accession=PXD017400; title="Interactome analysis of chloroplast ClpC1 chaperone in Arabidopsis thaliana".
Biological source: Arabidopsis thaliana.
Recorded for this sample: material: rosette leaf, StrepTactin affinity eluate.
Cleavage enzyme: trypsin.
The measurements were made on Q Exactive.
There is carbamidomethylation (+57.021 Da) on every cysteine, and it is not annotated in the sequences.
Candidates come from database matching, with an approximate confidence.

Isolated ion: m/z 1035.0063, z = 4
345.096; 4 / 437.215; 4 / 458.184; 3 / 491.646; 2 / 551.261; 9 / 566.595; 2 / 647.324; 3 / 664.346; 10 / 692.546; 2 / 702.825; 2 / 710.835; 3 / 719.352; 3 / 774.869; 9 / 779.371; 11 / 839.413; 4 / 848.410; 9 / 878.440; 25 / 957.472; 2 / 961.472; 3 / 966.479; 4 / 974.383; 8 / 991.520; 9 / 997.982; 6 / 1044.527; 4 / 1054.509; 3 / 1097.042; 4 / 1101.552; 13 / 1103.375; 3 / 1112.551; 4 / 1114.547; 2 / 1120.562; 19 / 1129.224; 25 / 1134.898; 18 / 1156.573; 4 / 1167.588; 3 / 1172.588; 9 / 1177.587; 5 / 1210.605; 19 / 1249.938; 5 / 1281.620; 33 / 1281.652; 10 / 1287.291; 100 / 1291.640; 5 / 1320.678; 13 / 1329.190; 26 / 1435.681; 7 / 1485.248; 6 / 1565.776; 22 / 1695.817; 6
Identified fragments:
1329.190	b24^2
878.440	b8
1120.562	b10
1210.605	b33^3
1320.678	b24-17^2
779.371	b7
664.346	b6
551.261	b5
774.869	b14^2
991.520	b9
848.410	b15^2
1695.817	b15
1291.640	b12
1177.587	b11
839.413	b15-18^2
1156.573	y21-17^2
437.215	b4
1097.042	b20^2
710.835	b13^2
647.324	b6-17
ID: LGEHNIDVLEGNEQFINAAKIITHPNFNGNTLDNDIM(ox) [probable]
Chemical formula: C179H278N50O61S | Theoretical neutral mass: 4135.9909 Da | Precursor error: +1.2 ppm | Protein's organism: Sus scrofa | Peptide ends: one end was not made by the enzyme | Order not shown by the fragments: L1-H4, I16-K20, I21-H24, P25-D33, N34-M37